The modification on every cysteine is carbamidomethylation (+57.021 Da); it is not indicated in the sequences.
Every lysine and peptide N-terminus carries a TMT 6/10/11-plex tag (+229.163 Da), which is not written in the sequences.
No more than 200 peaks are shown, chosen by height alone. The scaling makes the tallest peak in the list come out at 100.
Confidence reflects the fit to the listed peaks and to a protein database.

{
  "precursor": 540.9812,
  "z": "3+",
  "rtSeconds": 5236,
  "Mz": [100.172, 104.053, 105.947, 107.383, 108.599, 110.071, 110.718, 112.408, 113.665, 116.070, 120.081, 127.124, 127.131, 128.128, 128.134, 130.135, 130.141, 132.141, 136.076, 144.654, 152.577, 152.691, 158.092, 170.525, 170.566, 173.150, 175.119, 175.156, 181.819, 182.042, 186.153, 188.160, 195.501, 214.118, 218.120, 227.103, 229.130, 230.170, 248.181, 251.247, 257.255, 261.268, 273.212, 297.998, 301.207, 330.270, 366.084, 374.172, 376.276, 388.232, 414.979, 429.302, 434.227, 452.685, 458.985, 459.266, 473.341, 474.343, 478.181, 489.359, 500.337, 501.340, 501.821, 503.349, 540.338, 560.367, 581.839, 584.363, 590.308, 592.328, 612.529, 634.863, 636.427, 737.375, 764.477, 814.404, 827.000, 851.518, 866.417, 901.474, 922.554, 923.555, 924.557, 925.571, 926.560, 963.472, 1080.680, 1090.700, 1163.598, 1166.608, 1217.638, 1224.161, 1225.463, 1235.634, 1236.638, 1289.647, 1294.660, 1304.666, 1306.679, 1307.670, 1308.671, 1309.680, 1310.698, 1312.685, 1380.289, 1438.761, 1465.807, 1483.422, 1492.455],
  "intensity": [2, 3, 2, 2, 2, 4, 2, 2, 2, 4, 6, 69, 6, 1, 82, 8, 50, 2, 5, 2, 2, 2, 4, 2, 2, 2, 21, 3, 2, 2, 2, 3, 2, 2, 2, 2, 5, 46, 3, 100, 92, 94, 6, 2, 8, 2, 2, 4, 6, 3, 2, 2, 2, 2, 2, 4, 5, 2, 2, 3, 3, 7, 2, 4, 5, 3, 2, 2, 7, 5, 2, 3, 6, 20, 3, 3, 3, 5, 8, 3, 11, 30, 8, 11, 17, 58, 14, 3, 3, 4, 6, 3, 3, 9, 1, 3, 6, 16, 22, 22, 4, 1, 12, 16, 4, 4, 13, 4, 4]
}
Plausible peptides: {"AKPEFMAAAAR": "very strong"}
Modified residues: only the fixed ones
Calculated mass: 1619.9223 Da
Precursor error: -0.3 ppm
Share of listed intensity explained: 37%
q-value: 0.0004
Protein: Protein disulfide isomerase family A, member 5 (MGAL_10B034982, A0A8B6H751)
Organism: Mytilus galloprovincialis
Observed mass: 1619.922 Da
Residues the ladder does not order: none
Fragment assignments:
104.053: imm(M)
120.081: imm(F)
127.124: reporter
127.131: reporter
128.128: reporter
128.134: reporter
130.135: reporter
130.141: reporter
158.092: y1-NH3
175.119: y1
229.130: y2-NH3
230.170: intact tag
273.212: a1
301.207: b1
388.232: y4
459.266: y5
581.839: b6(2+)
590.308: y6
737.375: y7
866.417: y8
963.472: y9

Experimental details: Sample source (organism): Mytilus galloprovincialis. Experimental condition: run type: fraction series; material: gills; mixed conditions: control, solvent control (acetone) and TDCPP 10 µg/L at 7 and 28 days; extract: high pH reversed-phase peptide fraction; fraction: fraction 7. Enzyme used for proteolysis: trypsin. Note that the instrument was LTQ Orbitrap Elite.